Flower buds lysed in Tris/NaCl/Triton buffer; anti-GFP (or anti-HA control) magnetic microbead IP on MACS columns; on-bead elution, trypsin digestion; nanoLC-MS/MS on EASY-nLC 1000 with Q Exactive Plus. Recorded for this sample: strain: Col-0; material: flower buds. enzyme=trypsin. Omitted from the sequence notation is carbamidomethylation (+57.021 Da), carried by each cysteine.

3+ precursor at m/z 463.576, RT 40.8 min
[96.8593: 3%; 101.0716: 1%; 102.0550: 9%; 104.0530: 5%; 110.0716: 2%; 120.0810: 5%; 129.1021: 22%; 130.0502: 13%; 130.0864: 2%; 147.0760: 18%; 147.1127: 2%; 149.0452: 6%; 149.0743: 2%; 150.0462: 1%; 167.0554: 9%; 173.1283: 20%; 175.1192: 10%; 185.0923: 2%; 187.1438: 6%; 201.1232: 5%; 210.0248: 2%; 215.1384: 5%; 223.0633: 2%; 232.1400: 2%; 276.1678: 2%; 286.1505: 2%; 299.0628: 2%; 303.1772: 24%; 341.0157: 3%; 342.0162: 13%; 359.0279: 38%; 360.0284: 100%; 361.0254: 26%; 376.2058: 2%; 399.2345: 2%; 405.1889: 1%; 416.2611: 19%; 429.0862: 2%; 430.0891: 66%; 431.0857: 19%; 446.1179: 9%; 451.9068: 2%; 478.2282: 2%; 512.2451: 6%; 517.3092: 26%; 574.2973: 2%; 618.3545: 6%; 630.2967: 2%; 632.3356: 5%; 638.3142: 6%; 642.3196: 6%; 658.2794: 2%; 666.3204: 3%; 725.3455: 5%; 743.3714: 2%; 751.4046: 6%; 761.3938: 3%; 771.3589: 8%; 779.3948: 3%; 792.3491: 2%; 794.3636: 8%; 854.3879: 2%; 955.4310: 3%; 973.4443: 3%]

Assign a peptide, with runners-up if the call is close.
LERENETTLAGR (very strong)

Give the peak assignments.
[(102.0550, "imm E"), (175.1192, "y1"), (215.1384, "a2"), (232.1400, "y2"), (286.1505, "y3-NH3"), (303.1772, "y3"), (399.2345, "b3"), (416.2611, "y4"), (478.2282, "b8-H2O++"), (517.3092, "y5"), (618.3545, "y6"), (638.3142, "y11++"), (642.3196, "b5"), (743.3714, "a6"), (771.3589, "b6")]

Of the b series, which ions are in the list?
b3, b5 and b6.

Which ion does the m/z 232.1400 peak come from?
The signal at m/z 232.1400 is annotated y2: the last 2 residues (GR), charge 1+.

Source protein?
Callose synthase 1 (CALS1, Q9AUE0), residues 94 to 105 (other genes whose proteins hold it: 6).

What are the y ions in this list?
y1, y2, y3, y4, y5, y6 and y11.